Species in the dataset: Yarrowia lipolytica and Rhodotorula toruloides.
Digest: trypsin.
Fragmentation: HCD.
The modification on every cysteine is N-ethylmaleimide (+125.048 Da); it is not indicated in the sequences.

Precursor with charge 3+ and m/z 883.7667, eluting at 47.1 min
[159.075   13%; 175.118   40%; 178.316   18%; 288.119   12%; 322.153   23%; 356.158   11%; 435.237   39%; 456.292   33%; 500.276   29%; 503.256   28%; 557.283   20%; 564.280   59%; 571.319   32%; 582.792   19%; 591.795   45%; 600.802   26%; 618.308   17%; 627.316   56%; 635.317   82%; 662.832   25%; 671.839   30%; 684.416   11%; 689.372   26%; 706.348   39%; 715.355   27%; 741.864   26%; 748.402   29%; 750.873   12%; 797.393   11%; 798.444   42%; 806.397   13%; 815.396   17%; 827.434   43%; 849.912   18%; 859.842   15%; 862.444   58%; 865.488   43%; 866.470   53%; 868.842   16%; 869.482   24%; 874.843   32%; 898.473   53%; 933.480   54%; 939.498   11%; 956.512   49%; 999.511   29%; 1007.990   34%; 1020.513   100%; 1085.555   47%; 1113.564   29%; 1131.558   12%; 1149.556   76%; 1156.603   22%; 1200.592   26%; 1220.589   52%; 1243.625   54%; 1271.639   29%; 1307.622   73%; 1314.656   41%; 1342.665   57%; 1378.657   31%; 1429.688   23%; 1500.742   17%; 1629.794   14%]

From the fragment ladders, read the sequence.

At charge 3+, a precursor m/z of 883.7667 gives a neutral mass of 2648.278 Da.

The y-ion series, read from the C-terminus, with a start of 19.018 (water plus a proton):
y1 175.118: +156.100 = R
y2 322.153: +147.035 = M(+15.99)
y3 435.237: +113.084 = L/I
y4 564.280: +129.043 = E
y5 635.317: +71.037 = A
y6 748.402: +113.085 = L/I
y7 862.444: +114.042 = N
y8 933.480: +71.036 = A
y9 1020.513: +87.033 = S
y10 1149.556: +129.043 = E
y11 1220.589: +71.033 = A
y12 1307.622: +87.033 = S
y13 1378.657: +71.035 = A
Delta (MH+ - last y): 1270.63 = an unread stretch

In the b series, reading runs from the N-terminus and begins at a proton (1.007):
b(n) 503.256: +502.249 = an unread stretch
b(n) 827.434: +324.178 = an unread stretch
b(n) 898.473: +71.039 = A
b(n) 999.511: +101.038 = T
b(n) 1113.564: +114.053 = a mass that would fit N, or G + G
b(n) 1200.592: +87.028 = S
b(n) 1271.639: +71.047 = A
b(n) 1342.665: +71.026 = A
b(n) 1429.688: +87.023 = S
b(n) 1500.742: +71.054 = A
b(n) 1629.794: +129.052 = E

Together the steps give [502.249 Da][324.178 Da]AT[114.053 Da]SAASAESANLAELM[+15.9949]R, with each open stretch written as its mass. Mass does not tell L from I, so L stands for either.

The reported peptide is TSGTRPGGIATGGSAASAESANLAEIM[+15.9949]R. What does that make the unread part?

502.249 Da is TSGTR, whose residues add up to 502.250.
324.178 Da is PGGI, whose residues add up to 324.180.
114.053 Da is GG, whose residues add up to 114.043.
Its calculated mass is 2648.282 Da, and the precursor gives 2648.278.

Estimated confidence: 0.99
Explained peaks:
  175.118 y1
  322.153 y2
  435.237 y3
  564.280 y4
  635.317 y5
  748.402 y6
  862.444 y7
  933.480 y8
  1020.513 y9
  1149.556 y10
  1220.589 y11
  1307.622 y12
  1378.657 y13
  503.256 b5
  827.434 b9
  898.473 b10
  999.511 b11
  1113.564 b13
  557.283 b13^2+
  1200.592 b14
  600.802 b14^2+
  1271.639 b15
  1342.665 b16
  671.839 b16^2+
  1429.688 b17
  715.355 b17^2+
  1500.742 b18
  750.873 b18^2+
  1629.794 b19
  815.396 b19^2+
  1007.990 b23^2+
  571.319 y5-64
  798.444 y7-64
  869.482 y8-64
  956.512 y9-64
  1085.555 y10-64
  1243.625 y12-64
  1314.656 y13-64
  591.795 b14-18^2+
  627.316 b15-18^2+
  662.832 b16-18^2+
  706.348 b17-18^2+
  741.864 b18-18^2+
  806.397 b19-18^2+
  849.912 b20-18^2+
  159.075 internal GT
  288.119 internal SAE